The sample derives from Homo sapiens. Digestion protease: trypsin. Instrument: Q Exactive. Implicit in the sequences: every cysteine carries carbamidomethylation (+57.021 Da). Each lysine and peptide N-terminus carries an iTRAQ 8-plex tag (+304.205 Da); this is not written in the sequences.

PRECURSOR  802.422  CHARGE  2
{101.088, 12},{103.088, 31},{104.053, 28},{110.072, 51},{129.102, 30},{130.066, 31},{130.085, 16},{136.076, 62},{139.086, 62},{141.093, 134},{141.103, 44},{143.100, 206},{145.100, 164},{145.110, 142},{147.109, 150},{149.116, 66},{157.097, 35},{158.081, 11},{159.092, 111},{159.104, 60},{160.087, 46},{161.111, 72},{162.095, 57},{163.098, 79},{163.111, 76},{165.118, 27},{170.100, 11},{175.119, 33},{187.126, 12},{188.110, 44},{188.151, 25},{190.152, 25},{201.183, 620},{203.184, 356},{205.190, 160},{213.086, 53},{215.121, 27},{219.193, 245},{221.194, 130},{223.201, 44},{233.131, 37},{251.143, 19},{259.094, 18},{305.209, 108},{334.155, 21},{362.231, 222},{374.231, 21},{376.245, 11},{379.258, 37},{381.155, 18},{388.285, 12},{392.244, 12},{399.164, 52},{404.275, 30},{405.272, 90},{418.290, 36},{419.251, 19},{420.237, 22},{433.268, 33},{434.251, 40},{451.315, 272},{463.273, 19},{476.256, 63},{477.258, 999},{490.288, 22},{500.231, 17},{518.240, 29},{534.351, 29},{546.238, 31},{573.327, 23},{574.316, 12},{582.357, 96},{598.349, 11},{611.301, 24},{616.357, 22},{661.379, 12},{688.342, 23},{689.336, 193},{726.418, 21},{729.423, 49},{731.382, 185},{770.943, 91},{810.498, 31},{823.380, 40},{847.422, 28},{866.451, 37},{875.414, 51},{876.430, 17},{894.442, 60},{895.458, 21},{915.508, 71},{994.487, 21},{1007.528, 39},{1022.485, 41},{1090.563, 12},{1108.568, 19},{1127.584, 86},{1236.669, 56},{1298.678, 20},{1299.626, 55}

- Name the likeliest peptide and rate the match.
  #1 GDPN[Deamidated]WFMK	98%

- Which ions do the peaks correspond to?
  451.32 = y1; 582.36 = y2; 729.42 = y3; 915.51 = y4; 1127.58 = y6; 362.23 = b1; 477.26 = b2; 574.32 = b3; 689.34 = b4; 875.41 = b5; 1022.49 = b6; 847.42 = a5; 994.49 = a6; 399.16 = int PN[Deamidated]W; 104.05 = imm M; 159.09 = imm W; 305.21 = intact tag

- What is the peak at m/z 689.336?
  m/z: 689.336 | Ion: b4 | Description: the first 4 residues (GDPN), charge 1+

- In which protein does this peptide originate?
  Transgelin (TAGLN, Q01995), residues 147 to 154.

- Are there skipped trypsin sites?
  Zero.

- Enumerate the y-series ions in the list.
  y1, y2, y3, y4 and y6.